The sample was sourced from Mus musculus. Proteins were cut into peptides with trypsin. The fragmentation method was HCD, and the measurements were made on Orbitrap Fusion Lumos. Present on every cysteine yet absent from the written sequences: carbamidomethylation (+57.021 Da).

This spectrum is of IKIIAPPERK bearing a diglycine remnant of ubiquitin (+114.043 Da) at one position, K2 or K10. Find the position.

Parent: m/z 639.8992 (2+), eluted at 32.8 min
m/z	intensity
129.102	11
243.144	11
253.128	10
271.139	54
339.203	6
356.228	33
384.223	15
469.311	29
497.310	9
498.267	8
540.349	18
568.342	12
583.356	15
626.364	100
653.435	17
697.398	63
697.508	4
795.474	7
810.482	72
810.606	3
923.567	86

The evidence from y5 at 626.364, y7 at 810.482 and y8 at 923.567 fits K2 and not K10. It is on K2, making the peptide IK[GG]IIAPPERK.

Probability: 0.99
Labelled peaks: y1-H2O 129.102 | b2-NH3 339.203 | b2 356.228 | b3 469.311 | int. K[GG]IIA 540.349 | y9^2+ 583.356 | y5 626.364 | b5 653.435 | y6 697.398 | y7 810.482 | y8 923.567